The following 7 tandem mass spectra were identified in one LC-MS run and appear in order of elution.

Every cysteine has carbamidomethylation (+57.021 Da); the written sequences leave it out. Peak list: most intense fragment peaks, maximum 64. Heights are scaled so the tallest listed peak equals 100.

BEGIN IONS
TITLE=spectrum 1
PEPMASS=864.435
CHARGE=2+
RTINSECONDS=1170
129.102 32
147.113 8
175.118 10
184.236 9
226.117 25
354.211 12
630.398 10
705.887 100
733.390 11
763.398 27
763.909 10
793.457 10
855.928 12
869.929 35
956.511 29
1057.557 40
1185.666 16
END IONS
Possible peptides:
#1 SDDPQKTYYLNQKK - firm
Bond coverage: 8 of 13
Interpreted peaks:
m/z 147.113: y1
m/z 630.398: y5
m/z 793.457: y6
m/z 956.511: y7
m/z 1057.557: y8
m/z 1185.666: y9
m/z 705.887: y11(2+)
m/z 763.398: y12(2+)
m/z 129.102: y1-H2O
m/z 855.928: prec-NH3(2+)
m/z 226.117: int(PQ)
m/z 354.211: int(PQK)

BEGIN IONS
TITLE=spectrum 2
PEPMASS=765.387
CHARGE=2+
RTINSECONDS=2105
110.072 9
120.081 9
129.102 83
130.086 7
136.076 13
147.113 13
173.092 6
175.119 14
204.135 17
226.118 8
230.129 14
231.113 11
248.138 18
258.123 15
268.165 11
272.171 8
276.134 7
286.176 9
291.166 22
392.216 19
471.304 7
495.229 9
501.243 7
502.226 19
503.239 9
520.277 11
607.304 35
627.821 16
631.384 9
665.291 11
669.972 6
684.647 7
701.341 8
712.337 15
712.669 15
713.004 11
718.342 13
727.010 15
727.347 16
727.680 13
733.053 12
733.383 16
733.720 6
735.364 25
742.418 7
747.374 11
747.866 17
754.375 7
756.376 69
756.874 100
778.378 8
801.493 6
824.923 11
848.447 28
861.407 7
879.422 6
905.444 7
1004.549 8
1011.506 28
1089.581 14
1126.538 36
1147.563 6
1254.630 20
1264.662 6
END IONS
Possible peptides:
#1 QFKDYLQSQTSGK - firm
Bond coverage: 11 of 12
Interpreted peaks:
m/z 147.113: y1
m/z 204.135: y2
m/z 291.166: y3
m/z 392.216: y4
m/z 520.277: y5
m/z 607.304: y6
m/z 735.364: y7
m/z 848.447: y8
m/z 1011.506: y9
m/z 1126.538: y10
m/z 1254.630: y11
m/z 627.821: y11(2+)
m/z 276.134: b2
m/z 129.102: y1-H2O
m/z 130.086: y1-NH3
m/z 718.342: y7-NH3
m/z 258.123: b2-H2O
m/z 501.243: b4-H2O
m/z 502.226: b4-NH3
m/z 665.291: b5-NH3
m/z 778.378: b6-NH3
m/z 905.444: b7-H2O
m/z 248.138: a2
m/z 756.376: prec-H2O(2+)
m/z 756.874: prec-NH3(2+)
m/z 120.081: Imm-F
m/z 136.076: Imm-Y

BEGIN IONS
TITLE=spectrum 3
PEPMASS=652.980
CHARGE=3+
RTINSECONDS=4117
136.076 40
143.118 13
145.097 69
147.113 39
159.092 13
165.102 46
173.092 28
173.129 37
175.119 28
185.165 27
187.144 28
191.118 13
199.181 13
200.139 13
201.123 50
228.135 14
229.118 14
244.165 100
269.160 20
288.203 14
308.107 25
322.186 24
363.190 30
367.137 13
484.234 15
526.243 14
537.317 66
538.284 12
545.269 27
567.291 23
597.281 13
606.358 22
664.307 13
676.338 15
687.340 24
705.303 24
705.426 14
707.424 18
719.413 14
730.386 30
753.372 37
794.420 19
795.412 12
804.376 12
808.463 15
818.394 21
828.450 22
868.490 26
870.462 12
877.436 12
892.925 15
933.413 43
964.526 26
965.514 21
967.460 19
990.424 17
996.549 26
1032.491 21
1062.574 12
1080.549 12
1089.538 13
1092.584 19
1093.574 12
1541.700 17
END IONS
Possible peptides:
#1 TAPSGHFAGVVDLCWDPK - good
Bond coverage: 8 of 17
Interpreted peaks:
m/z 147.113: y1
m/z 244.165: y2
m/z 545.269: y4
m/z 705.303: y5
m/z 818.394: y6
m/z 933.413: y7
m/z 1032.491: y8
m/z 892.925: y16(2+)
m/z 173.092: b2
m/z 145.097: a2
m/z 228.135: int(AGV)
m/z 526.243: int(PSGHF)
m/z 597.281: int(PSGHFA)
m/z 159.092: Imm-W

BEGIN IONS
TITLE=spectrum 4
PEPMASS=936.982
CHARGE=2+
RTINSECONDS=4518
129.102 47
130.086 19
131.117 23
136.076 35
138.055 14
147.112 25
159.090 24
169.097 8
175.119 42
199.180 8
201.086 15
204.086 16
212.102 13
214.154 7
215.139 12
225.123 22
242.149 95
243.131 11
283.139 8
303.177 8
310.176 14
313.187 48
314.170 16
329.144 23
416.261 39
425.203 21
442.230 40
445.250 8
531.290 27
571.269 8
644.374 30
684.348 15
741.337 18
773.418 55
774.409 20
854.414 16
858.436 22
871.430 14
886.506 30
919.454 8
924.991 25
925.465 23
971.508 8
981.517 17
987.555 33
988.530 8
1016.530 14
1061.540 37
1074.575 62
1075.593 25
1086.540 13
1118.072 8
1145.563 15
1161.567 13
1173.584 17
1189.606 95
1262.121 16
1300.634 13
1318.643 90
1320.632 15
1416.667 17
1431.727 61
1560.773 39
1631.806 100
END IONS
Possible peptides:
#1 IQAELEDSTIELDLQR - firm
Bond coverage: 14 of 15
Interpreted peaks:
m/z 175.119: y1
m/z 303.177: y2
m/z 416.261: y3
m/z 531.290: y4
m/z 644.374: y5
m/z 773.418: y6
m/z 886.506: y7
m/z 987.555: y8
m/z 1074.575: y9
m/z 1189.606: y10
m/z 1318.643: y11
m/z 1431.727: y12
m/z 1560.773: y13
m/z 1631.806: y14
m/z 242.149: b2
m/z 313.187: b3
m/z 442.230: b4
m/z 684.348: b6
m/z 1300.634: y11-H2O
m/z 871.430: y15-H2O(2+)
m/z 225.123: b2-NH3
m/z 425.203: b4-NH3
m/z 214.154: a2
m/z 201.086: int(AE)
m/z 215.139: int(TI)
m/z 314.170: int(AEL)
m/z 329.144: int(QAE)
Another precursor seems to contribute: NPATEEVIANVQQGDASDIDQAVQAAR/3 at m/z 937.46, with b2 212.102, b3 283.139, y4 445.250, b7 741.337, y8 858.436, b9 925.465, y11 1173.584, y14 1416.667

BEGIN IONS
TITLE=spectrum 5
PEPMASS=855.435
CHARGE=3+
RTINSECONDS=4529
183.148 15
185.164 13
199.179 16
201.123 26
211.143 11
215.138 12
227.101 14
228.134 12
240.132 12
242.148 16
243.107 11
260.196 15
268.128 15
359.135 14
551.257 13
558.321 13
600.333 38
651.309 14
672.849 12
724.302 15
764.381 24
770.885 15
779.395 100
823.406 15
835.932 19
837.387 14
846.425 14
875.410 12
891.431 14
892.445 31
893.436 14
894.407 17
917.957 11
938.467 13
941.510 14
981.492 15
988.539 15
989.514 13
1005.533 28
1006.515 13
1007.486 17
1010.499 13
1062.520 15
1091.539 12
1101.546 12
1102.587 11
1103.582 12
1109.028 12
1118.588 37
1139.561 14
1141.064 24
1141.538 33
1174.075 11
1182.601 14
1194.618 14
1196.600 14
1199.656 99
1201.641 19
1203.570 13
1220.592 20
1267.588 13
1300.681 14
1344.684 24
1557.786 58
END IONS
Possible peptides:
#1 VAIGDM[Oxidation]SGFLPCTPNGCIELIKR - good
Bond coverage: 7 of 22
Interpreted peaks:
m/z 1102.587: y9
m/z 1199.656: y10
m/z 600.333: y10(2+)
m/z 1300.681: y11
m/z 1557.786: y13
m/z 779.395: y13(2+)
m/z 835.932: y14(2+)
m/z 981.492: y17(2+)
m/z 1141.064: y20(2+)
m/z 894.407: b9
m/z 1007.486: b10
m/z 770.885: y13-NH3(2+)
m/z 242.148: int(AIG)
m/z 359.135: int(PCT)
m/z 1103.582: y9 isotope

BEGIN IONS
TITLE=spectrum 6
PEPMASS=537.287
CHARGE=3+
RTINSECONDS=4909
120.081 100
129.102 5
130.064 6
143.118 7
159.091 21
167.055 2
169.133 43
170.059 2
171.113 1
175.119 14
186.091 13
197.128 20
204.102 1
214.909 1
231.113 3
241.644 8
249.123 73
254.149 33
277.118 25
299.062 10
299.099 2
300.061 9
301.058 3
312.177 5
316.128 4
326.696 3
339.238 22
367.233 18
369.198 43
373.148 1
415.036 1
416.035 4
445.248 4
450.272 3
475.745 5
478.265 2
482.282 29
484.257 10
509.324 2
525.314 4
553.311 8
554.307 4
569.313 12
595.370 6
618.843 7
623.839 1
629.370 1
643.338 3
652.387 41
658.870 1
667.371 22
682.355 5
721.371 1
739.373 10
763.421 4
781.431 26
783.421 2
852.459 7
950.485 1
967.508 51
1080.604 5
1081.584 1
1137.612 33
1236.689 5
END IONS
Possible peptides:
#1 FEPVGIWEGLIGHR - firm
Bond coverage: 11 of 13
Interpreted peaks:
m/z 175.119: y1
m/z 312.177: y2
m/z 369.198: y3
m/z 482.282: y4
m/z 241.644: y4(2+)
m/z 595.370: y5
m/z 652.387: y6
m/z 326.696: y6(2+)
m/z 781.431: y7
m/z 967.508: y8
m/z 484.257: y8(2+)
m/z 1137.612: y10
m/z 569.313: y10(2+)
m/z 1236.689: y11
m/z 618.843: y11(2+)
m/z 667.371: y12(2+)
m/z 445.248: y12(3+)
m/z 277.118: b2
m/z 643.338: b6
m/z 763.421: y7-H2O
m/z 950.485: y8-NH3
m/z 475.745: y8-NH3(2+)
m/z 249.123: a2
m/z 143.118: int(GI-CO)
m/z 169.133: int(PV-CO)
m/z 171.113: int(GI)
m/z 197.128: int(PV)
m/z 254.149: int(PVG)
m/z 316.128: int(WE)
m/z 367.233: int(PVGI)
m/z 373.148: int(WEG)
m/z 553.311: int(PVGIW)
m/z 682.355: int(PVGIWE)
m/z 120.081: Imm-F
m/z 159.091: Imm-W

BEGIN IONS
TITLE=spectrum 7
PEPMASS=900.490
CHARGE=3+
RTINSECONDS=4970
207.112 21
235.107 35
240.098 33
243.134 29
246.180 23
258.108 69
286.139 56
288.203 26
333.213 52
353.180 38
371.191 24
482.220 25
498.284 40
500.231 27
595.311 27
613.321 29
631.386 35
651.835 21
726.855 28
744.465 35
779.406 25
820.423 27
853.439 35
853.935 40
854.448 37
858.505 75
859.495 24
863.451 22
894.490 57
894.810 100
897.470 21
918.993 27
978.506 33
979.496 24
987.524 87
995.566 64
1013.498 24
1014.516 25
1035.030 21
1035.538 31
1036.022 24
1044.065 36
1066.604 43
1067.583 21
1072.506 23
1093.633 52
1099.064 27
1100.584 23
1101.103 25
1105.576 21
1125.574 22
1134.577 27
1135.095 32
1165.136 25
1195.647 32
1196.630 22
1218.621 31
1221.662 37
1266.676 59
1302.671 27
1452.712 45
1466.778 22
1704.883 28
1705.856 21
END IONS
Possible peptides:
#1 EQIELLHELQSIAEAHNLGAAVSVK - good
Bond coverage: 19 of 24
Interpreted peaks:
m/z 246.180: y2
m/z 333.213: y3
m/z 631.386: y7
m/z 744.465: y8
m/z 858.505: y9
m/z 995.566: y10
m/z 498.284: y10(2+)
m/z 1066.604: y11
m/z 1195.647: y12
m/z 1266.676: y13
m/z 1466.778: y15
m/z 918.993: y18(2+)
m/z 987.524: y19(2+)
m/z 1044.065: y20(2+)
m/z 1165.136: y22(2+)
m/z 1221.662: y23(2+)
m/z 258.108: b2
m/z 371.191: b3
m/z 500.231: b4
m/z 613.321: b5
m/z 863.451: b7
m/z 1105.576: b9
m/z 1704.883: b15
m/z 978.506: b17(2+)
m/z 1035.030: b18(2+)
m/z 1099.064: b20(2+)
m/z 1134.577: b21(2+)
m/z 1035.538: y20-NH3(2+)
m/z 240.098: b2-H2O
m/z 353.180: b3-H2O
m/z 482.220: b4-H2O
m/z 595.311: b5-H2O
m/z 1302.671: b11-H2O
m/z 651.835: b11-H2O(2+)
m/z 1125.574: b21-H2O(2+)
m/z 1218.621: b23-H2O(2+)
m/z 894.490: prec-H2O(3+)
m/z 894.810: prec-NH3(3+)
m/z 243.134: int(IE)

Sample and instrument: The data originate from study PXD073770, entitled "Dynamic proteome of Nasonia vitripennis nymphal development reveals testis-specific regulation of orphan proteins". The sample comes from Nasonia vitripennis. Tissues crushed in liquid nitrogen, lysed in PBS with 0.1% SDS and protease inhibitors; 15 µg short-run SDS-PAGE, single band in-gel reduced, alkylated, trypsin-digested; label-free nanoLC-MS/MS on Q Exactive HF. Digestion protease: trypsin. Spectra were acquired on Q Exactive HF.